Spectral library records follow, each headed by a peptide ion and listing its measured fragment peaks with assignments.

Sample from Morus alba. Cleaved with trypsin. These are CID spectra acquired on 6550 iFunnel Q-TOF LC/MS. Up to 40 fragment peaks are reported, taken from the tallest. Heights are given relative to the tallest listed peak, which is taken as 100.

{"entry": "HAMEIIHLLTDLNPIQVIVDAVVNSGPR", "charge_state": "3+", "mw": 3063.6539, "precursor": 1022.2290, "mz_values": [1501.7809, 1429.2725, 1354.7477, 1353.7579, 1326.8983, 1218.6820, 1208.8774, 1126.6207, 1076.5850, 1027.0730, 1026.5657, 1019.2414, 1016.5457, 1013.5289, 1013.1407, 970.0291, 945.5054, 920.4891, 914.4626, 899.4591, 856.9701, 854.1503, 839.4739, 799.9245, 799.4436, 782.4525, 767.4367, 751.3849, 728.4083, 695.3457, 637.8323, 629.3352, 576.3398, 530.2648, 339.2045, 329.1863, 210.0999, 209.1010, 110.0692, 86.0958], "intensity_values": [32, 27, 33, 27, 32, 45, 25, 81, 27, 68, 27, 27, 83, 37, 27, 90, 24, 96, 68, 33, 36, 27, 34, 41, 47, 28, 34, 100, 46, 24, 34, 78, 28, 83, 45, 73, 26, 48, 66, 38], "label": ["b13", "", "y25-NH3²⁺", "y13", "", "b22²⁺", "", "y11", "", "", "b18²⁺", "", "parent-NH3³⁺", "y10", "", "b17²⁺", "b8", "b16²⁺", "y9", "", "", "", "y16²⁺", "b14²⁺", "y8", "y15²⁺", "", "b13²⁺", "y7", "b6", "b11²⁺", "y6", "", "y5", "internal PIQ", "", "", "b2", "Imm-H", "Imm-L/I"]}
ID confidence: secure, 99%

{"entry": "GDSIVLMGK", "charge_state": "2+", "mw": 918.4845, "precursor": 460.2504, "mz_values": [780.3596, 747.4404, 666.3575, 665.3636, 661.4158, 660.4110, 564.3004, 547.3275, 451.7442, 451.2484, 448.2593, 439.7101, 437.2179, 366.2249, 365.2136, 355.1674, 335.1730, 331.0782, 327.1649, 301.4157, 301.1651, 300.6584, 300.1909, 281.1318, 260.0842, 242.0853, 241.1257, 236.1327, 204.1310, 203.0656, 201.1197, 173.1273, 173.0555, 145.0592, 140.0659, 129.0998, 127.0506, 95.0866, 86.0951, 60.0439], "intensity_values": [18, 35, 32, 19, 35, 29, 17, 100, 38, 26, 39, 26, 25, 31, 22, 35, 44, 24, 42, 15, 19, 19, 16, 20, 24, 26, 21, 20, 27, 19, 28, 41, 40, 31, 22, 15, 31, 15, 33, 36], "label": ["", "y7", "", "", "", "y6", "", "y5", "parent-NH3²⁺", "parent-H2O²⁺", "y4", "", "", "", "y7-H2O²⁺", "b4-H2O", "y3", "", "", "", "", "", "internal SIV", "", "b3", "", "", "", "y2", "internal DS", "", "", "b2", "a2", "", "", "", "", "Imm-L/I", "Imm-S"]}
ID confidence: secure, 99%

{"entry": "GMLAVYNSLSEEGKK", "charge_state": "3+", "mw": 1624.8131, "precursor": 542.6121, "mz_values": [1137.5449, 991.4943, 841.4813, 754.4431, 719.3856, 677.3362, 662.8400, 627.8285, 627.3148, 582.7866, 577.7866, 530.8176, 487.7353, 480.2703, 479.6656, 471.1665, 469.1591, 461.2805, 421.2375, 345.2181, 315.2181, 302.1526, 284.1987, 272.1715, 261.1087, 257.1262, 244.1096, 230.1346, 189.0677, 185.1279, 161.0736, 147.1113, 143.1190, 136.0722, 129.1027, 120.0786, 113.0696, 104.0517, 86.0948, 72.0799], "intensity_values": [9, 9, 13, 7, 53, 8, 61, 13, 25, 7, 37, 7, 8, 12, 8, 8, 8, 8, 11, 8, 10, 8, 13, 8, 9, 13, 17, 10, 60, 27, 72, 7, 16, 10, 19, 8, 49, 8, 100, 34], "label": ["y10-NH3", "y9", "", "", "y13²⁺", "y6", "y12²⁺", "", "y11²⁺", "", "y10²⁺", "", "y9-NH3²⁺", "", "", "", "", "y4", "", "", "", "b3", "", "", "", "", "", "", "b2", "internal LA", "a2", "y1", "", "Imm-Y", "y1-H2O", "", "", "Imm-M", "Imm-L/I", "Imm-V"]}
ID confidence: secure, 99%

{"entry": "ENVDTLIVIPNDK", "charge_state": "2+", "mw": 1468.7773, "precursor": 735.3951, "mz_values": [1127.6279, 1019.4944, 912.5584, 911.5569, 884.4505, 798.4659, 788.8367, 785.3925, 767.3956, 726.3843, 723.6445, 703.4055, 686.3793, 685.3868, 672.3307, 639.2875, 636.2978, 632.6209, 614.8170, 586.3208, 542.3099, 541.2266, 522.2430, 473.2345, 458.1816, 360.1629, 343.1607, 325.1451, 274.1006, 262.1380, 244.0917, 224.1016, 215.1011, 173.1244, 145.0551, 129.1011, 102.0522, 86.0939, 84.0436, 72.0795], "intensity_values": [10, 7, 12, 11, 9, 25, 10, 11, 7, 9, 8, 7, 11, 29, 7, 8, 8, 8, 11, 28, 8, 13, 8, 100, 8, 8, 9, 13, 10, 7, 15, 7, 9, 8, 11, 7, 21, 15, 19, 22], "label": ["y10", "", "y8+i", "y8", "", "y7", "", "b7", "b7-H2O", "parent-H2O²⁺", "", "", "", "y6", "b6", "", "", "", "", "y5", "", "b5-H2O", "", "y4", "b4", "", "b3", "b3-H2O", "", "y2", "b2", "", "internal VD", "", "", "y1-H2O", "", "Imm-L/I", "Imm-E-H2O", "Imm-V"]}
ID confidence: secure, 99%